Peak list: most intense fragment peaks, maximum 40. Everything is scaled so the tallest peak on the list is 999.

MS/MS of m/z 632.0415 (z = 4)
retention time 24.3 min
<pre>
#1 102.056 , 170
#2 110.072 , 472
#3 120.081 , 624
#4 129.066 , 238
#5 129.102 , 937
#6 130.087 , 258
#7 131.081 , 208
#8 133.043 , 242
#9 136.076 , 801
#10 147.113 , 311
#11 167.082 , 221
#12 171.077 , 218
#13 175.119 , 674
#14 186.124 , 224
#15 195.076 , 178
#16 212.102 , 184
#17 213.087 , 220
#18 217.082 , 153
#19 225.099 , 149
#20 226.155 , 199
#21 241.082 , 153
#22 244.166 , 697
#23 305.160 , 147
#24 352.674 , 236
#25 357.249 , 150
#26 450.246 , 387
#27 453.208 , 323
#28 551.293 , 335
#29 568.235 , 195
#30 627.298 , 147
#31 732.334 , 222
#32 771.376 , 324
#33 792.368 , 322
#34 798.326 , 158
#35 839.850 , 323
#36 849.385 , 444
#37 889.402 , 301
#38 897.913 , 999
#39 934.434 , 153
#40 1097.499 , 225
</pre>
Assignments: [(102.056, "imm(E)"), (120.081, "imm(F)"), (129.066, "internal GA"), (133.043, "imm(C(cam))"), (136.076, "imm(Y)"), (175.119, "y1"), (212.102, "internal PN"), (305.160, "y2-NH3"), (450.246, "y4"), (551.293, "y5"), (627.298, "y10^2"), (771.376, "y7"), (792.368, "y13^2"), (849.385, "y14^2"), (889.402, "y15-NH3^2"), (897.913, "y15^2"), (934.434, "y8"), (1097.499, "y9")]
Likeliest peptide: (+43.01)-GENKC(+57.02)VPNSNERYYGYTGAFR
Reliability: probable, 90%
Modifications: carbamylation on the N-terminus and carbamidomethylation on C5 | Calculated mass: 2524.1190 Da | Mass error: +7.1 ppm | Observed mass: 2524.137 Da | Residues whose order the peaks leave open: G1-V6, S9-E11, G15-Y16, G18-F20

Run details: Sample from Homo sapiens. Sample details: material: cell culture supernatant; extract: secreted protein fraction; treatment: interleukin 1-beta; method: data-dependent LC-MS/MS, Q Exactive, label-free. Fragmentation was carried out by HCD.